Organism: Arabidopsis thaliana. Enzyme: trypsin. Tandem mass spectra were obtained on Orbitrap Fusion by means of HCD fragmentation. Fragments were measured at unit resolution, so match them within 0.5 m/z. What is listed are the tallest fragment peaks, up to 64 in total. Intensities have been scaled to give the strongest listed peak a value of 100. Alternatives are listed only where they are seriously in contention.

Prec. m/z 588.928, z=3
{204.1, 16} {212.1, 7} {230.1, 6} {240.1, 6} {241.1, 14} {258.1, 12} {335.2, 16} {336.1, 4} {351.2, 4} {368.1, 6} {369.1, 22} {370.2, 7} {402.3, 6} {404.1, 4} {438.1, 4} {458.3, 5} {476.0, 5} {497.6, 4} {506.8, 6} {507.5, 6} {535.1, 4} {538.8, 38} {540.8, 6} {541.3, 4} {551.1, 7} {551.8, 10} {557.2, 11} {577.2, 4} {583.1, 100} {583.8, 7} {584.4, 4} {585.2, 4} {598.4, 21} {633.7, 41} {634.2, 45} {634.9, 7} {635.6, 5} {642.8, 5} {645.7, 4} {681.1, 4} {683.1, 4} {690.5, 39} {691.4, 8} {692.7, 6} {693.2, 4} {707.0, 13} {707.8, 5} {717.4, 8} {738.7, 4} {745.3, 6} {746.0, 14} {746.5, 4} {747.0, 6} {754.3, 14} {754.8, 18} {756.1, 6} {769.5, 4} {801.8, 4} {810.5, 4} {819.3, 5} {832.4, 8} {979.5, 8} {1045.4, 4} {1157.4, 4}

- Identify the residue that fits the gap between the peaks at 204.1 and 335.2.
  A residue mass of 131.0, that of methionine (M), matches the observed gap of 131.1.

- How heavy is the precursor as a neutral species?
  Neutral mass = 3 × (m/z − 1.00728) = 1763.762 Da.

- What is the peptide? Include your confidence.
  QEQIADRDEESEMGK
Estimated probability: 0.99

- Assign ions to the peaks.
  204.1 -> y2+; 230.1 -> a2+; 240.1 -> b2-H2O+; 241.1 -> b2-NH3+; 258.1 -> b2+; 335.2 -> y3+; 369.1 -> b3-NH3+; 370.2 -> b3-NH3+ isotope; 551.1 -> y5+; 583.1 -> precursor-H2O+++; 598.4 -> y10++; 634.2 -> y11++; 690.5 -> y12++; 707.0 -> b12-H2O++; 754.8 -> y13++

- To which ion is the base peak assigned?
  The annotation at m/z 583.1 is precursor-H2O+++, which stands for the whole peptide after loss of water.

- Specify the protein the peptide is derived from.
  UDP-glycosyltransferase 73B3 (UGT73B3, Q8W491), residues 195 to 209 (shared; other genes: 3).

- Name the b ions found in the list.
  b2.